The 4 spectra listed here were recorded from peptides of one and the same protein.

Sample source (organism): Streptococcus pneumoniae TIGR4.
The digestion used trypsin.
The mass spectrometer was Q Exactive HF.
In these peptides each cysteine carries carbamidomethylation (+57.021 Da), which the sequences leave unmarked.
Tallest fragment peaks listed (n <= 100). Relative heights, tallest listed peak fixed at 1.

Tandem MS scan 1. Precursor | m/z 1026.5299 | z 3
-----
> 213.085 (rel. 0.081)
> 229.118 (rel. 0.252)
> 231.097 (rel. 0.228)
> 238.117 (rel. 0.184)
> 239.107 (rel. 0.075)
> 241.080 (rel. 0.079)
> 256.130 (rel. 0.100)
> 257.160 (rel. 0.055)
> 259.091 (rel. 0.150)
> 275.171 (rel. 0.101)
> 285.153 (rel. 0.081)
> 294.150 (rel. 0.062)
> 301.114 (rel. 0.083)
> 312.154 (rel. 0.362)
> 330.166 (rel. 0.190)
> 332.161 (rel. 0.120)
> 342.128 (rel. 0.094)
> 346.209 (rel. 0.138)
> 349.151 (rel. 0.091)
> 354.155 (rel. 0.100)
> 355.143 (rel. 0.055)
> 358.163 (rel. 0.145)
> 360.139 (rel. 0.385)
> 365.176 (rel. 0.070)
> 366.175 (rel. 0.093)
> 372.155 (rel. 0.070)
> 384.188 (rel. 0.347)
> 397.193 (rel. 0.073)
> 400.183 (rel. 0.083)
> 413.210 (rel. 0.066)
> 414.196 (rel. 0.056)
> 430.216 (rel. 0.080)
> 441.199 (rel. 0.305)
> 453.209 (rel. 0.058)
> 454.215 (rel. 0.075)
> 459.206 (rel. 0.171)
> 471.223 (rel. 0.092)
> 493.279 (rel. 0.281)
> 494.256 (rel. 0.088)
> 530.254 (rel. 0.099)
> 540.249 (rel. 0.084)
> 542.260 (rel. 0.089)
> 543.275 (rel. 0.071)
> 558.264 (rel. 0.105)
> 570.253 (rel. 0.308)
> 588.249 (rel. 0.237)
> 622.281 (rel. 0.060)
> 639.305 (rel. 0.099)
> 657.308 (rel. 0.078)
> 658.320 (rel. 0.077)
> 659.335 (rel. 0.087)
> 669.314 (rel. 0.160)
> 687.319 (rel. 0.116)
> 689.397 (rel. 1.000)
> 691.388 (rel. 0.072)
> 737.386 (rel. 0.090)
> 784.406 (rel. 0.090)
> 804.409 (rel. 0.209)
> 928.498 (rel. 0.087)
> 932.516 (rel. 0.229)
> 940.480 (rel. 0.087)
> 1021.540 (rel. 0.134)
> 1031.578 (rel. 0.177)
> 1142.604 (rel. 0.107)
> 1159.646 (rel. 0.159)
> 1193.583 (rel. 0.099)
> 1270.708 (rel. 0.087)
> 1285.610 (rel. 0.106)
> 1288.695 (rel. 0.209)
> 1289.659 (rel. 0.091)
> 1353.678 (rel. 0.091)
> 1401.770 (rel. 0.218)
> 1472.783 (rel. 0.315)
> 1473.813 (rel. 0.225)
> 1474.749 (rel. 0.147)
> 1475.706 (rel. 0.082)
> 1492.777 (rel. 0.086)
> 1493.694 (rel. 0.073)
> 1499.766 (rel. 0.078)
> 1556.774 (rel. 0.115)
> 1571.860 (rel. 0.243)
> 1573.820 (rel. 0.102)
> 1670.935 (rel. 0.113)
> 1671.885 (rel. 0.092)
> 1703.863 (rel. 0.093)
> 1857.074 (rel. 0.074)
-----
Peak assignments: 275.17 = y2 +QK, 346.21 = y3 +A, 493.28 = y4 +F, 689.40 = y6 +PV, 804.41 = y7 +D, 932.52 = y8 +K, 1031.58 = y9 +V, 1159.65 = y10 +Q, 1288.70 = y11 +E, 1401.77 = y12 +L, 1472.78 = y13 +A, 1571.86 = y14 +V, 1670.94 = y15 +V, 1021.54 = y19²⁺, 229.12 = b2 +DL, 330.17 = b3 +T, 459.21 = b4 +E, 588.25 = b5 +E, 687.32 = b6 +V, 257.16 = y2-H2O, 1142.60 = y10-NH3, 312.15 = b3-H2O, 441.20 = b4-H2O, 669.31 = b6-H2O, 213.09 = int(DP), 231.10 = int(TE), 241.08 = int(EE-H2O), 259.09 = int(EE), 285.15 = int(GQV), 301.11 = int(DGQ), 342.13 = int(TEE-H2O), 358.16 = int(EEV), 360.14 = int(TEE), 400.18 = int(DGQV)
Proposed peptide: DLTEEVYSVADGQVVALEQVKDPVFAQK
Estimated probability: 0.99

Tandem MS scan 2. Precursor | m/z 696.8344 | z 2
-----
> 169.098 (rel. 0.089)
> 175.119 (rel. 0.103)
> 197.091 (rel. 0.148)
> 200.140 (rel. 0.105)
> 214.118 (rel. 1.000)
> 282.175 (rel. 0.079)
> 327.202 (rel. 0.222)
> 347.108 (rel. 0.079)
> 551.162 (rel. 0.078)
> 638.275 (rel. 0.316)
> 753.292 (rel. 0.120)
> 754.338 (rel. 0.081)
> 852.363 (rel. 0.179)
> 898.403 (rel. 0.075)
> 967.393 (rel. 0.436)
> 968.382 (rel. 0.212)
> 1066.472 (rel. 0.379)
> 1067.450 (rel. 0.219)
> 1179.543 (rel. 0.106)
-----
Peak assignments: 175.12 = y1 +R, 638.28 = y5, 753.29 = y6 +D, 852.36 = y7 +V, 967.39 = y8 +D, 1066.47 = y9 +V, 1179.54 = y10 +I, 214.12 = b2 +VN, 327.20 = b3 +I, 197.09 = b2-NH3
Proposed peptide: VNIVDVDACMTR
Estimated probability: 0.99

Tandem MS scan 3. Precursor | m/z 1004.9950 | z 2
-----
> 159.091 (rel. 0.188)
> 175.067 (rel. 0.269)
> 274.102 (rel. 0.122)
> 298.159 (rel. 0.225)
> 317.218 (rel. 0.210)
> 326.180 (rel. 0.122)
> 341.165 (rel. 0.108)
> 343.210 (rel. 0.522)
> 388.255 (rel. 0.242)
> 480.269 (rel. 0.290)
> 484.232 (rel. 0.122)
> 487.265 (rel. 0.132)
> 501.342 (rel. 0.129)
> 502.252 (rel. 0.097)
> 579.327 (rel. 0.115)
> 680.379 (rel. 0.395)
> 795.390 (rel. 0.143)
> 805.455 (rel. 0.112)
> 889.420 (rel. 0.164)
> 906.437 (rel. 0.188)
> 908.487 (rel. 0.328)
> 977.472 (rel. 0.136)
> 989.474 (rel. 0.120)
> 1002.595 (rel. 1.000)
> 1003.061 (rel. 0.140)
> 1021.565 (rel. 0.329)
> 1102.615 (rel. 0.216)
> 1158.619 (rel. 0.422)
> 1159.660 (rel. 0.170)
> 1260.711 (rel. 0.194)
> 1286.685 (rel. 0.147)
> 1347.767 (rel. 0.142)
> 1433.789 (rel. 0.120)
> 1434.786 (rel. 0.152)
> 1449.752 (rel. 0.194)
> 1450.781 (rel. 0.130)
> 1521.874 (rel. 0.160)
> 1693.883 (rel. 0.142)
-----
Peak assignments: 343.21 = y3 +PAR, 480.27 = y4 +H, 579.33 = y5 +V, 680.38 = y6 +T, 795.39 = y7 +D, 908.49 = y8 +L, 1021.57 = y9 +L, 1158.62 = y10 +H, 1286.69 = y11 +Q, 1449.75 = y12 +Y, 274.10 = b3 +GTD, 326.18 = y3-NH3
Proposed peptide: GTDASQYQHLLDTVHPAR
Estimated probability: 0.99

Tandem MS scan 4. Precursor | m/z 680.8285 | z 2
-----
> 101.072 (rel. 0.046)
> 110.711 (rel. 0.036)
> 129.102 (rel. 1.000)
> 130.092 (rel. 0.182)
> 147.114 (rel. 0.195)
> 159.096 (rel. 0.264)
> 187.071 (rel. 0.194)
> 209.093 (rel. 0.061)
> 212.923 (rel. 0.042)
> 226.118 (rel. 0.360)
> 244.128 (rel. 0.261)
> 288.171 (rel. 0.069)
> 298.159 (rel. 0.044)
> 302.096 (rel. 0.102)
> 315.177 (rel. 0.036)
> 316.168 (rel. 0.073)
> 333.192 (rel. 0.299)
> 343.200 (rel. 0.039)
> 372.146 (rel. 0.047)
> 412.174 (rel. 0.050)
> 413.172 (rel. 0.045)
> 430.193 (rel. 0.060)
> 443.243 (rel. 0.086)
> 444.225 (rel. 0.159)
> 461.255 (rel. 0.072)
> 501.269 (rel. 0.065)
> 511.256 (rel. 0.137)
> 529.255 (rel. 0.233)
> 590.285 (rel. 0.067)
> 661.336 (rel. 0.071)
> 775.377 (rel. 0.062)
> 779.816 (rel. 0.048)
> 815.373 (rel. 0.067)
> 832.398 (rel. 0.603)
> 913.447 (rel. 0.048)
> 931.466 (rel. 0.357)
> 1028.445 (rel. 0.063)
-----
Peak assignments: 147.11 = y1 +K, 333.19 = y2 +W, 461.26 = y3 +Q, 590.29 = y4 +E, 661.34 = y5 +A, 775.38 = y6 +N, 832.40 = y7 +G, 931.47 = y8 +V, 187.07 = b2 +DA, 302.10 = b3 +D, 430.19 = b4 +K, 529.26 = b5 +V, 1028.45 = b10, 129.10 = y1-H2O, 316.17 = y2-NH3, 443.24 = y3-H2O, 444.23 = y3-NH3, 815.37 = y7-NH3, 913.45 = y8-H2O, 412.17 = b4-H2O, 413.17 = b4-NH3, 511.26 = b5-H2O, 501.27 = a5, 244.13 = int(DK), 343.20 = int(DKV), 101.07 = imm Q
Proposed peptide: DADKVGNAEQWK
Estimated probability: 0.99

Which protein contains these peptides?
PTS system glucose-specific EIICBA component (exp5, P35595).

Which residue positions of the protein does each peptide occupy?
GTDASQYQHLLDTVHPAR (293-310), VNIVDVDACMTR (487-498), DADKVGNAEQWK (505-516), DLTEEVYSVADGQVVALEQVKDPVFAQK (575-602).

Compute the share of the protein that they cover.
70 of 726 residues; coverage 10%.